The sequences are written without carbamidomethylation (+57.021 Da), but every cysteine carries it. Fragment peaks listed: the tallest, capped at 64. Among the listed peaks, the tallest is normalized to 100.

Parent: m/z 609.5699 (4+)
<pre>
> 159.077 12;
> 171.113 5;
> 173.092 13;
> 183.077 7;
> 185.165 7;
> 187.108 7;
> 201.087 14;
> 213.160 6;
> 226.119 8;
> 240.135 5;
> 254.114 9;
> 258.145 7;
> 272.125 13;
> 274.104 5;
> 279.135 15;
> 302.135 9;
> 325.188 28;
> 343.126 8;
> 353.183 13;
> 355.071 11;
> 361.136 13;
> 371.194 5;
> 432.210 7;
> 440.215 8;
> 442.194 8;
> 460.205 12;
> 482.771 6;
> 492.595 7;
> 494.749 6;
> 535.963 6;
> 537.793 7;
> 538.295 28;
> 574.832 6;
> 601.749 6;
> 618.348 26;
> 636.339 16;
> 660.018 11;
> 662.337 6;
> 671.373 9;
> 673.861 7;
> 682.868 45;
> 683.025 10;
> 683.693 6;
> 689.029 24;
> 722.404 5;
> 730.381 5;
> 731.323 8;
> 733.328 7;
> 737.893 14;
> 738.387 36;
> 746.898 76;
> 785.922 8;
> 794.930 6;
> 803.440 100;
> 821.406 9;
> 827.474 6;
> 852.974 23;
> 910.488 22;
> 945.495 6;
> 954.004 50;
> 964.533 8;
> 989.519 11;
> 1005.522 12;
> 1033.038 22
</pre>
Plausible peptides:
1. EAAVSASDVLQESAIHRPAEVQK, very high
Elemental formula: C103H171N31O37 | Monoisotopic mass: 2434.2452 Da | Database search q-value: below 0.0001 | Protein: Protein CUSTOS (CUNH12orf43, A0A9J7FZM6) | Order taken from the database: E1-A2, A14-I15, P18-K23
What each peak is: 159.08 [internal SA], 171.11 [internal AV], 173.09 [a2], 183.08 [b2-H2O], 185.17 [internal VL-CO], 187.11 [internal VS], 201.09 [b2], 213.16 [internal VL], 254.11 [b3-H2O], 258.15 [y2-NH3], 272.13 [b3], 274.10 [internal ASD], 302.14 [internal SDV], 353.18 [b4-H2O], 361.14 [internal SASD], 371.19 [b4], 440.22 [b5-H2O], 482.77 [y8²⁺], 535.96 [y14³⁺], 574.83 [y10²⁺], 618.35 [y11²⁺], 636.34 [y17³⁺], 660.02 [y18³⁺], 671.37 [y6], 673.86 [y12-H2O²⁺], 682.87 [y12²⁺], 689.03 [y19³⁺], 731.32 [b8], 737.89 [y13-H2O²⁺], 738.39 [y13-NH3²⁺], 746.90 [y13²⁺], 794.93 [y14-NH3²⁺], 803.44 [y14²⁺], 827.47 [y7], 852.97 [y15²⁺], 910.49 [y16²⁺], 945.50 [y17-NH3²⁺], 954.00 [y17²⁺], 964.53 [y8], 989.52 [y18²⁺], 1033.04 [y19²⁺]

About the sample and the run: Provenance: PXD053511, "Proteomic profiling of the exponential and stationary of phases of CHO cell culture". The sample originates from Cricetulus griseus. Sample conditions: strain: CHO-K1GS (non-antibody producing); material: cell pellet; medium: CD FortiCHO with 4 mM L-glutamine; treatment: cycloheximide before harvest; dose: 100 µg/ml for 5 min; time: 96 h (exponential phase). Digestion enzyme: trypsin. MS2 spectra: HCD, acquired on Orbitrap Eclipse.